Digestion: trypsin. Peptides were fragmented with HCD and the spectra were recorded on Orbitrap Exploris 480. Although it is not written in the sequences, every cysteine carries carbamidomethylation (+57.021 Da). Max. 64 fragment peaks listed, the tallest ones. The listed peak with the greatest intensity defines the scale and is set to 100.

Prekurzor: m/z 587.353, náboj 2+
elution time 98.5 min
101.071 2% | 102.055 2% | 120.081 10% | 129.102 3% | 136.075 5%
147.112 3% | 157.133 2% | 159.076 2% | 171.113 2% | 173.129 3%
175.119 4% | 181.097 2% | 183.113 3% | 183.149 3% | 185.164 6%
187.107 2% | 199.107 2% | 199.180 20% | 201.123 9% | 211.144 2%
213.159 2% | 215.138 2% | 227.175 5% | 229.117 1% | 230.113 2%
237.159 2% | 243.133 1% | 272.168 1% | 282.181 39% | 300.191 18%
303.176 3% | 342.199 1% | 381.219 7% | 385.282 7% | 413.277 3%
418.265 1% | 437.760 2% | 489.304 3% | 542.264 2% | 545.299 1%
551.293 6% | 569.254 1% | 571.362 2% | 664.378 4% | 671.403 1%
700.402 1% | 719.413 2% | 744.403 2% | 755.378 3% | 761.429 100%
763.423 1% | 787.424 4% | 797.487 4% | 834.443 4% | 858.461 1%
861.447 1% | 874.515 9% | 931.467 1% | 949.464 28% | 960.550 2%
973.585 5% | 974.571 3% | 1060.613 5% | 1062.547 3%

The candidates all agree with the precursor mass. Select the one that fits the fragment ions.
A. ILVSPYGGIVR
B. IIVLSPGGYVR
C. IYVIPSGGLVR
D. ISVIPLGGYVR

Chosen: D (ISVIPLGGYVR).

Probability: 99%
Explained peaks: 175.119 y1, 551.293 y5, 664.378 y6, 761.429 y7, 381.219 y7++, 874.515 y8, 437.760 y8++, 973.585 y9, 1060.613 y10, 201.123 b2, 300.191 b3, 413.277 b4, 744.403 y7-NH3, 183.113 b2-H2O, 282.181 b3-H2O, 173.129 a2, 385.282 a4, 171.113 int LG, 183.149 int IP-CO, 185.164 int VI-CO, 187.107 int SV, 211.144 int IP, 213.159 int VI, 136.075 Imm-Y
Likely interfering peptide: LIDDMVASALK, charge 2, m/z 588.32; its peaks: 147.112 y1, 227.175 b2, 418.265 y4, 489.304 y5, 719.413 y7, 834.443 y8, 949.464 y9, 1062.547 y10